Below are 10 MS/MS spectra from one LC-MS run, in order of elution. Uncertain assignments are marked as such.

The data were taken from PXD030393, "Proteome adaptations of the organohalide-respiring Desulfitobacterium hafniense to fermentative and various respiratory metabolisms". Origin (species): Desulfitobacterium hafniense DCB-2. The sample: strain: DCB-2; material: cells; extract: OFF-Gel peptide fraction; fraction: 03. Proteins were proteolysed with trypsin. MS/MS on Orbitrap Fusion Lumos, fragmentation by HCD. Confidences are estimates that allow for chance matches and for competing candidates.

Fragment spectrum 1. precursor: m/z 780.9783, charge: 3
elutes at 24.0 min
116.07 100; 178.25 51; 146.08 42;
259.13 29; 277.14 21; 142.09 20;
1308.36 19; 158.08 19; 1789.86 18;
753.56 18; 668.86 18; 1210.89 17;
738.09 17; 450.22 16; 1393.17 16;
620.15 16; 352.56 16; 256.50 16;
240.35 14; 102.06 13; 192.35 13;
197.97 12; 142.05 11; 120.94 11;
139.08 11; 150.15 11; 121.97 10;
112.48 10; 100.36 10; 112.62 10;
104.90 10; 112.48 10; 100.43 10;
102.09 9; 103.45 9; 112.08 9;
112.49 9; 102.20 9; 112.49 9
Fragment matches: no assignments
Assignment: no confident match

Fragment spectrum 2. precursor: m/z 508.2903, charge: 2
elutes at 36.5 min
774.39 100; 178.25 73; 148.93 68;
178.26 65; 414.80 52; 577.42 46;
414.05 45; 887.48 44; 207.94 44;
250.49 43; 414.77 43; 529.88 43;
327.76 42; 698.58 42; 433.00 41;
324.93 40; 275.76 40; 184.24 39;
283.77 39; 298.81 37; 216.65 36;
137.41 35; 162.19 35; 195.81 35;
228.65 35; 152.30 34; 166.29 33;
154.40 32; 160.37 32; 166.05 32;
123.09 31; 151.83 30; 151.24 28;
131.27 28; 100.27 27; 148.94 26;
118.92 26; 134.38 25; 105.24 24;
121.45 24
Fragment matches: no assignments
Assignment: no reliable match

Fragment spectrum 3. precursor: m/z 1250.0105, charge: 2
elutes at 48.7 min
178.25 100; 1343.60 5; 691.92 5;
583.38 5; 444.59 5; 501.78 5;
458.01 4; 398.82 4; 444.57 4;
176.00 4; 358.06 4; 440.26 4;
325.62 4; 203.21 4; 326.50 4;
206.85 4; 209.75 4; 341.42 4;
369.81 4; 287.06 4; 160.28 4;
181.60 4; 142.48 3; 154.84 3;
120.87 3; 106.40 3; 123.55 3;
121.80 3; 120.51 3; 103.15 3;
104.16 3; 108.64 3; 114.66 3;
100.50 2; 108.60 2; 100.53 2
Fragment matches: no assignments
Assignment: unknown

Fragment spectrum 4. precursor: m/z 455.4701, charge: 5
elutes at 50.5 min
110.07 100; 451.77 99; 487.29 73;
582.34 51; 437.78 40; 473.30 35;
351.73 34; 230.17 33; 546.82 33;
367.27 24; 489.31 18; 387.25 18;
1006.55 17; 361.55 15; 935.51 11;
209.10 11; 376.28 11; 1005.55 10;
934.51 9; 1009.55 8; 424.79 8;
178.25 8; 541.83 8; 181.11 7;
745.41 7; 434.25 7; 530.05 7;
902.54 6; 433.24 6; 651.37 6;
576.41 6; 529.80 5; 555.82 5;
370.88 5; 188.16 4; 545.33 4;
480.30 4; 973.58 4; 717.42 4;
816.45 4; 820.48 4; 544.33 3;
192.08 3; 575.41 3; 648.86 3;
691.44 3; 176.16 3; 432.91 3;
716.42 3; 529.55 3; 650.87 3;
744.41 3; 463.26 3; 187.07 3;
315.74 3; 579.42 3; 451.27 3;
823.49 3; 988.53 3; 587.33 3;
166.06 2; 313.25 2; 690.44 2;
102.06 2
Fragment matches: 376.28 -> y_1; 367.27 -> y_2 2+; 424.79 -> y_3 2+; 489.31 -> y_4 2+; 546.82 -> y_5 2+; 582.34 -> y_6 2+; 650.87 -> y_7 2+; 434.25 -> y_7 3+; 351.73 -> b_2 2+; 387.25 -> b_3 2+; 902.54 -> b_4; 451.77 -> b_4 2+; 973.58 -> b_5; 487.29 -> b_5 2+; 555.82 -> b_6 2+; 370.88 -> b_6 3+; 648.86 -> b_8 2+; 432.91 -> b_8 3+; 480.30 -> y_4-H2O 2+; 181.11 -> internal AH-CO; 187.07 -> internal DA; 209.10 -> internal AH; 473.30 -> internal DK[TMT6plex]; 102.06 -> imm E; 110.07 -> imm H; 230.17 -> whole tag
Assignment: [TMT6plex]-K[TMT6plex]DAEAHADEDK[TMT6plex]K[TMT6plex] (prob. 95%)
Matched intensity: 72%; Backbone bonds with an ion: 10 of 11; From protein: Chaperone protein DnaK (dnaK, B8FUN4)

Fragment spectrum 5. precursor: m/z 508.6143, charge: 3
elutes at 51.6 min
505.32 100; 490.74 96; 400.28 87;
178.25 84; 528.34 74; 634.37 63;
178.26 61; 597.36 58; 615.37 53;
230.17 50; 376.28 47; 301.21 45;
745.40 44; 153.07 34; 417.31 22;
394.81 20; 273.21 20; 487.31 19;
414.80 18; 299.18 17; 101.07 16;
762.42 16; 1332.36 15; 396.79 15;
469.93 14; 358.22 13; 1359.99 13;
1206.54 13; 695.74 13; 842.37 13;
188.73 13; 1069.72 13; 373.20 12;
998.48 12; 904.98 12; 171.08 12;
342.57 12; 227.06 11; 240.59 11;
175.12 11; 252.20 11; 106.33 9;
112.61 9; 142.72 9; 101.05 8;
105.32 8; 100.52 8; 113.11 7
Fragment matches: no assignments
Assignment: no confident match

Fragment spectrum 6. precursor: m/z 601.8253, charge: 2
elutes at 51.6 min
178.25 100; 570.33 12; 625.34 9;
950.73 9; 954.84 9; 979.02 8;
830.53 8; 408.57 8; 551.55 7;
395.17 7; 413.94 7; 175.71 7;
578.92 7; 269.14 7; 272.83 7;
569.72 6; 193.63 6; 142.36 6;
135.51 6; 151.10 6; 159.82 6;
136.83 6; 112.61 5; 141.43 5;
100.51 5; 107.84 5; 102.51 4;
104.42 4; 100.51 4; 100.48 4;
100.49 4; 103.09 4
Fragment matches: no assignments
Assignment: no confident match

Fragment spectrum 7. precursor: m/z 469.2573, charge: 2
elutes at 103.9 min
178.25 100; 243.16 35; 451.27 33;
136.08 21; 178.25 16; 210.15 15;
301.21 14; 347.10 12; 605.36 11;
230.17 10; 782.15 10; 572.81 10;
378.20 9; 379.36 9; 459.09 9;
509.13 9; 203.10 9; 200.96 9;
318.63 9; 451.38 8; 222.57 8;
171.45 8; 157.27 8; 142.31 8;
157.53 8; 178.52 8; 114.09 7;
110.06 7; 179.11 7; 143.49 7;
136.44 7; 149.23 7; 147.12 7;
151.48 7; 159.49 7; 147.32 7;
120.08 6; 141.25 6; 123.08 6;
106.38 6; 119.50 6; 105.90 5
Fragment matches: no assignments
Assignment: unknown

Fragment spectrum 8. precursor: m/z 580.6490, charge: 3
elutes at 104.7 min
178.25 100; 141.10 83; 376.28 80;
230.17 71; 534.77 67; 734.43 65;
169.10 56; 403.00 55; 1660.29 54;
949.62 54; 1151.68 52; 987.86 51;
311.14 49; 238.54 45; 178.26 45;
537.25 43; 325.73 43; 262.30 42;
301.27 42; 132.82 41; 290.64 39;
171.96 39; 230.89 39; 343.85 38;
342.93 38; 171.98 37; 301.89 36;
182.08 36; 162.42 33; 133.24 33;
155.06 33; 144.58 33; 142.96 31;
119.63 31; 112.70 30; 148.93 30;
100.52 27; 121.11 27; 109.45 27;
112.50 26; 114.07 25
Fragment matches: no assignments
Assignment: unidentified

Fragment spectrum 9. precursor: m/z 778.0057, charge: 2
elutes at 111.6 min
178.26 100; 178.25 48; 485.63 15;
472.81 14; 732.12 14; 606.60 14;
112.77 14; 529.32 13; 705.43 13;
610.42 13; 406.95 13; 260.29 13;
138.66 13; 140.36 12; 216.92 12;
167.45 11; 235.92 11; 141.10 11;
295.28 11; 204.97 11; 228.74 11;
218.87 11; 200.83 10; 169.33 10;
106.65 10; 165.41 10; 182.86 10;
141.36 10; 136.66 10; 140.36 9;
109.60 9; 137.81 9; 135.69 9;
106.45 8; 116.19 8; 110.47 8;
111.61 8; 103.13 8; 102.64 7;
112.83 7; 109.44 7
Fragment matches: no assignments
Assignment: no peptide assigned

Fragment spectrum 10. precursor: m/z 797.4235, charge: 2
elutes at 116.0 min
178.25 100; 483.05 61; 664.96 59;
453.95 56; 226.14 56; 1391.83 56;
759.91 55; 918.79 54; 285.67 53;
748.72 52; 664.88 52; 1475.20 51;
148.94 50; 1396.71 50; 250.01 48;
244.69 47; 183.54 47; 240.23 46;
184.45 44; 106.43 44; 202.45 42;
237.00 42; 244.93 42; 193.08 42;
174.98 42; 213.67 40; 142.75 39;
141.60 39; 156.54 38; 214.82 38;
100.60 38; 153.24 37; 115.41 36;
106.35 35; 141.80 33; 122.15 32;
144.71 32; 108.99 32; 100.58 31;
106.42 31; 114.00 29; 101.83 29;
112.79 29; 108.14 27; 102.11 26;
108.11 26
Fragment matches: no assignments
Assignment: not identified